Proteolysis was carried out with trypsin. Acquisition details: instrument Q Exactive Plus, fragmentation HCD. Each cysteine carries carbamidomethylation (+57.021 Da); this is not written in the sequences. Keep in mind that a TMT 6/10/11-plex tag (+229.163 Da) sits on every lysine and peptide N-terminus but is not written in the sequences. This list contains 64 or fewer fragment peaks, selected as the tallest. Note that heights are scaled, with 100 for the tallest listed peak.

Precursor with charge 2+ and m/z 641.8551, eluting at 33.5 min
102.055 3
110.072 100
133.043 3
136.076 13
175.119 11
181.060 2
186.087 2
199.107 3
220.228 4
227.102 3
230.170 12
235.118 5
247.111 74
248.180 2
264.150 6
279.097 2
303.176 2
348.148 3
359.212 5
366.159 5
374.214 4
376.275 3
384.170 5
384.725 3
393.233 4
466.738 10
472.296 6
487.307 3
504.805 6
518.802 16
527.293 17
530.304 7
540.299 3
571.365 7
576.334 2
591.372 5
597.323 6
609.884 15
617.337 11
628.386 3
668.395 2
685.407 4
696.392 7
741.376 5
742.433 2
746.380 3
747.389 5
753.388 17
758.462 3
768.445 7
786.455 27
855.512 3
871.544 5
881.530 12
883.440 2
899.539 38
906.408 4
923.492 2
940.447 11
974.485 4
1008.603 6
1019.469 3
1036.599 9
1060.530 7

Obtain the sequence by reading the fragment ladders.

The precursor, m/z 641.8551 with charge state 2+, has neutral mass 1281.696 Da.

The b series is read from the N-terminus and starts from a proton (1.007):
b1 359.212: +358.205 = E with the terminal +229.16
b2 472.296: +113.084 = L/I
b3 571.365: +99.069 = V
b4 628.386: +57.021 = G
b5 685.407: +57.021 = G
b6 786.455: +101.048 = T
b7 899.539: +113.084 = L/I
b8 1036.599: +137.060 = H
From the last b ion to the whole peptide (MH+, less water): 228.09 = a gap that could be D + L/I, or E + V, or M + P, or N + N

Partial sequence: ELVGGTLH<228.09>. I and L are not distinguished.

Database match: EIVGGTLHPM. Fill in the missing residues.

PM weighs 228.093, for the gap of 228.09.
Total: 1281.695 Da calculated, 1281.696 Da from the precursor.

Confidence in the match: firm, 99%
Explained peaks: y2 247.111; y3 384.170; b1 359.212; b2 472.296; b3 571.365; b4 628.386; b5 685.407; b6 786.455; b7 899.539; b8 1036.599; b8²⁺ 518.802; y3-H2O 366.159; b6-H2O 768.445; b7-H2O 881.530; a6 758.462; a7 871.544; a8 1008.603; int(HP) 235.118; imm(E) 102.055; imm(H) 110.072; cleaved tag 230.170